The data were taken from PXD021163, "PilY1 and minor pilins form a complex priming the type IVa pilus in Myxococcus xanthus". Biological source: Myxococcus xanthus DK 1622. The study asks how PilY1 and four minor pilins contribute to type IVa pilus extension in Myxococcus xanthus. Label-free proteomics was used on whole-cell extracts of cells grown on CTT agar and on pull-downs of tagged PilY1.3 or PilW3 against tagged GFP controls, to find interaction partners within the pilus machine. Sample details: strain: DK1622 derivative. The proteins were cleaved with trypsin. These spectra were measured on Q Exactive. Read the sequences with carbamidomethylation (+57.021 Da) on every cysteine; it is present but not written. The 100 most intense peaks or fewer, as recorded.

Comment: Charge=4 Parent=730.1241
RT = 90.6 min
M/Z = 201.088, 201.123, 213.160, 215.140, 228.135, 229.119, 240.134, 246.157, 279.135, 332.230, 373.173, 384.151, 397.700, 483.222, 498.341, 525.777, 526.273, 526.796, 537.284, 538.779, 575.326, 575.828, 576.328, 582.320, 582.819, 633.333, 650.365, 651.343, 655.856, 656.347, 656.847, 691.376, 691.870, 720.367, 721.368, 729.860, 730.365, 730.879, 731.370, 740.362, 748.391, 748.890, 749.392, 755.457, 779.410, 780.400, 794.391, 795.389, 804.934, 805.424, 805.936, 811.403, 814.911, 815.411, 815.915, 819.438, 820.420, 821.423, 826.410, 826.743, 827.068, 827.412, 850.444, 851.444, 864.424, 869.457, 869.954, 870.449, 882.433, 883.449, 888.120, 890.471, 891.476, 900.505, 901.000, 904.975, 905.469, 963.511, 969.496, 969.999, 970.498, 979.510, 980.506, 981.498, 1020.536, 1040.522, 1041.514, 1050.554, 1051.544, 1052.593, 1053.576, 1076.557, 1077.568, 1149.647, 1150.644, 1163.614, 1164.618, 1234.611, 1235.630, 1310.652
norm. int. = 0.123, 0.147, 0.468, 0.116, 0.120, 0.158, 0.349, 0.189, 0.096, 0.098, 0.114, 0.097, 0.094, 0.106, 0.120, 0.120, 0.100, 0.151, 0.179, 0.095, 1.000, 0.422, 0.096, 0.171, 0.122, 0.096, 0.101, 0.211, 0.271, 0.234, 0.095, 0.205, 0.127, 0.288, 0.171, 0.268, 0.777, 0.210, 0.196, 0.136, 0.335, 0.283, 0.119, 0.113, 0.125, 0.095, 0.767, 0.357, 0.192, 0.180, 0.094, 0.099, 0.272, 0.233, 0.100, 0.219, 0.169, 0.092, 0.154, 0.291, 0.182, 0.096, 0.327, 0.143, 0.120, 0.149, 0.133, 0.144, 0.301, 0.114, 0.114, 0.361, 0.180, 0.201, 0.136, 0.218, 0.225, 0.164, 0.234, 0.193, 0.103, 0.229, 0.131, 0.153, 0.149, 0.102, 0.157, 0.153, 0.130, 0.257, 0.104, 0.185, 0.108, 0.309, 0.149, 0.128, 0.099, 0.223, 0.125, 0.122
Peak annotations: 246.16 y2, 794.39 y7, 397.70 y7^2, 979.51 y9, 1050.55 y10, 525.78 y10^2, 582.32 y11^2, 655.86 y12^2, 691.38 y13^2, 748.39 y14^2, 804.93 y15^2, 869.46 y16^2, 904.98 y17^2, 969.50 y18^2, 240.13 b2-18, 864.42 b9-17, 1235.63 b24-17^2, 582.82 y11^2 13C, 748.89 y14^2 13C, 749.39 y14^2 13C2, 795.39 y7 13C, 869.95 y16^2 13C, 870.45 y16^2 13C2, 905.47 y17^2 13C, 970.00 y18^2 13C, 970.50 y18^2 13C2, 980.51 y9 13C
Peptide call: EKPGNNVAAVEAELNAFLAGKPHEANAR (confidence 0.90)
Molecular formula: C126H201N39O41; Error: -5.8 ppm; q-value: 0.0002; Source protein: Isoleucine--tRNA ligase (ileS, Q1CZ22); Protein positions: 511-538; Organism: Myxococcus xanthus; Neutral mass: 2916.467 Da